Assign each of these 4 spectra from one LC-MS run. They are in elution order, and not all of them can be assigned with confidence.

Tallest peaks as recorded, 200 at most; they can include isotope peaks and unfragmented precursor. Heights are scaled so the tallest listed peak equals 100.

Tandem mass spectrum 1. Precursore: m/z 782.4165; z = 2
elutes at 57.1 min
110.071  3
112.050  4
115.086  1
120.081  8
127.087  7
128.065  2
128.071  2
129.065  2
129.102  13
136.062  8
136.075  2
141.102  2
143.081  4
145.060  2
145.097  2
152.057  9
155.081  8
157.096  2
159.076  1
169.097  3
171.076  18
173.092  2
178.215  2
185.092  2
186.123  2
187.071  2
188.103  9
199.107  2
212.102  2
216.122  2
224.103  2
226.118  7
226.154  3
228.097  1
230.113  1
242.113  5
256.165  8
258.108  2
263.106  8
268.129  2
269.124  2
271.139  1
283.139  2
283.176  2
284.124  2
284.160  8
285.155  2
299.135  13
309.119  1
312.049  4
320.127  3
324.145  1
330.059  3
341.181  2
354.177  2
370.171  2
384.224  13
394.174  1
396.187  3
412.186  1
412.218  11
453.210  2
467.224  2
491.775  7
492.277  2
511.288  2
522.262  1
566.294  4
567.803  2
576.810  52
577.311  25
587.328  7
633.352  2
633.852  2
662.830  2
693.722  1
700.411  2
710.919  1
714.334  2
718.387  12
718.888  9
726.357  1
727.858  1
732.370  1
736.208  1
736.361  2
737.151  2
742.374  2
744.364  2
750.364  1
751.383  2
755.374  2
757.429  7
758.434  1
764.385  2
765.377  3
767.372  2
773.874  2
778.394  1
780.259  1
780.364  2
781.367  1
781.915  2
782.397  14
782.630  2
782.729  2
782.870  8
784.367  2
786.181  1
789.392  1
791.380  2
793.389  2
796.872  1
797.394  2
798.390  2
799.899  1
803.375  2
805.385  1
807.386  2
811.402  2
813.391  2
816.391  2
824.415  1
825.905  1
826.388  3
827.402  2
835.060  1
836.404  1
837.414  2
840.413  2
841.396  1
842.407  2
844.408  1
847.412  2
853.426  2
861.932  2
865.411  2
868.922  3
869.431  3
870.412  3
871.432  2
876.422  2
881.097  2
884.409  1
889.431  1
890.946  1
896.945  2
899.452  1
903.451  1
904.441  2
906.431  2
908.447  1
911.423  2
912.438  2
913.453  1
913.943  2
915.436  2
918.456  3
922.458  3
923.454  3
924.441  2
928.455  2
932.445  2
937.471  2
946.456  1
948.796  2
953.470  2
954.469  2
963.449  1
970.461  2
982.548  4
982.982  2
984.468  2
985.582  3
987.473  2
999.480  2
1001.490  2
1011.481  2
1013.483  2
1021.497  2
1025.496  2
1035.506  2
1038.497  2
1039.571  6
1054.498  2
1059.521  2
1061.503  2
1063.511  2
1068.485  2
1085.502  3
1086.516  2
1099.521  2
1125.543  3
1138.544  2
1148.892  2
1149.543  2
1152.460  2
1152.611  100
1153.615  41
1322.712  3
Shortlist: not identified

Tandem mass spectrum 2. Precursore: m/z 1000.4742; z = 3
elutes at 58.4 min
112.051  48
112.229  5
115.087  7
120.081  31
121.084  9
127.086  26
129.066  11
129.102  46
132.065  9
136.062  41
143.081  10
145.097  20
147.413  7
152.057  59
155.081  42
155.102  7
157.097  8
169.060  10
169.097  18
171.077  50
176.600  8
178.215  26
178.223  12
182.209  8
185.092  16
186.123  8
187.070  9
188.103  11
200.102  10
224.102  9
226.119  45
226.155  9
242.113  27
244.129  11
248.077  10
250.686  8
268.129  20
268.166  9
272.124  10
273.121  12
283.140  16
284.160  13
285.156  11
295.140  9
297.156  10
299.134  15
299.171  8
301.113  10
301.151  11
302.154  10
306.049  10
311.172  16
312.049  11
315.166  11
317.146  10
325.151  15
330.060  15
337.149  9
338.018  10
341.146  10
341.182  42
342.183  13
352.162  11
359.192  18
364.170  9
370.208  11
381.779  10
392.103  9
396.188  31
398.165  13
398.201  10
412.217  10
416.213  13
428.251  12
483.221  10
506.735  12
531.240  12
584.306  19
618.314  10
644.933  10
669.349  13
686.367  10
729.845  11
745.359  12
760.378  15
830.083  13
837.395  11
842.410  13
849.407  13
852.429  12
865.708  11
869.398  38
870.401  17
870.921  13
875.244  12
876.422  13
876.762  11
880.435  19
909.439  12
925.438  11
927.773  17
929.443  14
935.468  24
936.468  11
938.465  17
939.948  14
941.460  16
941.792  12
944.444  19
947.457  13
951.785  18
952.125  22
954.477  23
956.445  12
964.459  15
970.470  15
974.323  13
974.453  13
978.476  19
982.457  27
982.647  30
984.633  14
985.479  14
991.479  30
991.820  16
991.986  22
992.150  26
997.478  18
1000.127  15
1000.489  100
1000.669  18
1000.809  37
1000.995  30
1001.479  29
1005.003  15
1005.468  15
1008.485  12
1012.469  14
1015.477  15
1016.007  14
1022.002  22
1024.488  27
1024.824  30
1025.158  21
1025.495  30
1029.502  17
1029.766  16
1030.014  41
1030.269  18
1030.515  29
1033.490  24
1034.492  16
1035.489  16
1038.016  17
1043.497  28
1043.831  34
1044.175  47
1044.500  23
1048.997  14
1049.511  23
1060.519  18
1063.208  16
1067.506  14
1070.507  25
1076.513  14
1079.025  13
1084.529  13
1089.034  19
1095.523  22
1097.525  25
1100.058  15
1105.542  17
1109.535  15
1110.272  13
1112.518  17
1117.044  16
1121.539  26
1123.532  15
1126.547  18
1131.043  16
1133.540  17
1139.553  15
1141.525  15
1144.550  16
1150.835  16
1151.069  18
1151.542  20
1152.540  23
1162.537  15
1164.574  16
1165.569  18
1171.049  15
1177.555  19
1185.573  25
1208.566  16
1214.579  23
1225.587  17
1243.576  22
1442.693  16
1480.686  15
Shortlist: unassigned

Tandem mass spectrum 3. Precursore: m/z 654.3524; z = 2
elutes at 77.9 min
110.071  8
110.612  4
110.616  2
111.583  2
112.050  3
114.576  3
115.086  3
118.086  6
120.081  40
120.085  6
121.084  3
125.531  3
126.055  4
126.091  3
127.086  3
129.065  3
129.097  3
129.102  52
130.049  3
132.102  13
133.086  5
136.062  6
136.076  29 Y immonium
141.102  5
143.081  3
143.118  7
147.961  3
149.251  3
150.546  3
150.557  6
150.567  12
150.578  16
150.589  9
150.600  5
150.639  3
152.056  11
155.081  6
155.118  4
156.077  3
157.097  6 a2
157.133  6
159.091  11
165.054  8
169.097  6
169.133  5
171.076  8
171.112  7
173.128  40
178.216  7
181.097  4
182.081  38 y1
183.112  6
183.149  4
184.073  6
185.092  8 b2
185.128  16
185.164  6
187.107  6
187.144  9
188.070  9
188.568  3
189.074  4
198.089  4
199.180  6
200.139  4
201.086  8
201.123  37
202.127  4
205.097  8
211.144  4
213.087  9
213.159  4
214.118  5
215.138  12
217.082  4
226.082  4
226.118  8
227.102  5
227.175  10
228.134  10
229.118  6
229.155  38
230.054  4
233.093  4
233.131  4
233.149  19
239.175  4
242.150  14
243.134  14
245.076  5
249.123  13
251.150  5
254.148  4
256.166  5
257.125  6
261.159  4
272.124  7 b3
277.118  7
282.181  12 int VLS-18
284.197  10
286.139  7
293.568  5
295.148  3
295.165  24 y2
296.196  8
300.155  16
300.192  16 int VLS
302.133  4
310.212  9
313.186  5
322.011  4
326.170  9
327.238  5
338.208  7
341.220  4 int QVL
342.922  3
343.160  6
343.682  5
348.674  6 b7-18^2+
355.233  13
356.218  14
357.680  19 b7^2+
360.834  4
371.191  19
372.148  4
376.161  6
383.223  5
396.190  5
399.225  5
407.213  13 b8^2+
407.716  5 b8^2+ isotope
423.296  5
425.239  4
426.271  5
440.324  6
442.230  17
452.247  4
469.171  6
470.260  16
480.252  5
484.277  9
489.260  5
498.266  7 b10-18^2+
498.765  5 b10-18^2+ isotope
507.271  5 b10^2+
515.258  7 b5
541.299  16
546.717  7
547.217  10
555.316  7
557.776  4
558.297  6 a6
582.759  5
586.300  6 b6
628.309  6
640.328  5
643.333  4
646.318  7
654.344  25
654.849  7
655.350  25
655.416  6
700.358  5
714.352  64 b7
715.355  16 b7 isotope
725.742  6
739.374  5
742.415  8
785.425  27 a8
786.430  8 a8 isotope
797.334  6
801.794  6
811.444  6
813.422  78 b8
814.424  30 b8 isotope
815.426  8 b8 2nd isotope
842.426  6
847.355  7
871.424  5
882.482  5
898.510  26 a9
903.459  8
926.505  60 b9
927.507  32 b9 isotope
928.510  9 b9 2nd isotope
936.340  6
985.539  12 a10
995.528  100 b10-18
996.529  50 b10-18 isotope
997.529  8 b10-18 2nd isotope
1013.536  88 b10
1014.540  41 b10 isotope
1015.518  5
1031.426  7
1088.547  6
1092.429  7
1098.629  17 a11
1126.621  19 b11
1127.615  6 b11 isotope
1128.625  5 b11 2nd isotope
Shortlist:
1. [Acetyl]-AASSRAQVLSLY, probability 99%
Theoretical neutral mass: 1306.6881 Da
Explained intensity: 43%

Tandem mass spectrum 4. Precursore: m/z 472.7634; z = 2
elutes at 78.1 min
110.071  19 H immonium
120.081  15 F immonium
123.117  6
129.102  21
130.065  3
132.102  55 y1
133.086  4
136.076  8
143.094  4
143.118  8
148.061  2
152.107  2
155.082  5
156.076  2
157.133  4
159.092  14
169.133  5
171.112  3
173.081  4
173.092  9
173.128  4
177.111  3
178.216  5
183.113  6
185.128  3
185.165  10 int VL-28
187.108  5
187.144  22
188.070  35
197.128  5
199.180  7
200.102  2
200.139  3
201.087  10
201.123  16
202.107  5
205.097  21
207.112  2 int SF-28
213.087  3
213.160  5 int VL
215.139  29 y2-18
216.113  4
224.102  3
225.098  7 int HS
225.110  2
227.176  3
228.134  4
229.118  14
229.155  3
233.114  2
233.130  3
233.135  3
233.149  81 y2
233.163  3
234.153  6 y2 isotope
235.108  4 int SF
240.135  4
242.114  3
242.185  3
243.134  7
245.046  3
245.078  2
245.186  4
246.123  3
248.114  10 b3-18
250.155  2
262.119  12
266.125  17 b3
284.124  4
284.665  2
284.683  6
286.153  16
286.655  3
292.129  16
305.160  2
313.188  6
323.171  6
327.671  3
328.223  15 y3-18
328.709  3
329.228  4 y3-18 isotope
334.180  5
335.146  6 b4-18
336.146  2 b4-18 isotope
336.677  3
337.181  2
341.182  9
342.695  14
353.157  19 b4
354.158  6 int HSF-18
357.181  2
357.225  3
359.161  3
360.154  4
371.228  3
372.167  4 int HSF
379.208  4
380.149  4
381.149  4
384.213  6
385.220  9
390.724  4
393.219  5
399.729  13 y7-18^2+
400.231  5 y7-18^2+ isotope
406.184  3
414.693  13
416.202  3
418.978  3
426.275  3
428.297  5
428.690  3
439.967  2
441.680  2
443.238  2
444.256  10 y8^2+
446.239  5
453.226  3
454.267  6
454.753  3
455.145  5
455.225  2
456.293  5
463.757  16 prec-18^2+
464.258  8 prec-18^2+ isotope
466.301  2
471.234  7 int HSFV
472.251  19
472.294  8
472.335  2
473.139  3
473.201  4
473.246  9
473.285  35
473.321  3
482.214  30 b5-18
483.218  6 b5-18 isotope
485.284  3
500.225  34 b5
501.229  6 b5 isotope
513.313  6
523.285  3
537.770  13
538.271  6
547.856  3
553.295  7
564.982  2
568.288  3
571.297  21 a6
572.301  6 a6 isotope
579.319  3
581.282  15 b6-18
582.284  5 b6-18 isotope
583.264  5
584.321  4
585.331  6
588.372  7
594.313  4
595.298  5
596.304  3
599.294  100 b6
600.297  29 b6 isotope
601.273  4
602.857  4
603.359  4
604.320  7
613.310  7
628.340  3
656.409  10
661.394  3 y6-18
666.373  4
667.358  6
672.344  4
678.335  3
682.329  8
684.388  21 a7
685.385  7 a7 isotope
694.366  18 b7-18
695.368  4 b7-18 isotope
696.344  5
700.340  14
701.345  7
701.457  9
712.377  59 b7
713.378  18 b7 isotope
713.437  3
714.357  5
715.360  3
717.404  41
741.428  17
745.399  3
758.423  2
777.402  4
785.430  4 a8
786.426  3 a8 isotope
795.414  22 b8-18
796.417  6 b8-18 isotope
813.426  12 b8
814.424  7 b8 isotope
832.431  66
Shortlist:
1. GAHSFVLTL, probability 98%
Theoretical neutral mass: 943.5127 Da
Explained intensity: 45%

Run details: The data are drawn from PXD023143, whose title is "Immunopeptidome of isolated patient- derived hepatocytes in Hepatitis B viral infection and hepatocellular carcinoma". Sample species: Homo sapiens. Data were acquired on peptides that had not been treated with a protease. Spectra from Orbitrap Fusion Lumos, fragmentation method HCD.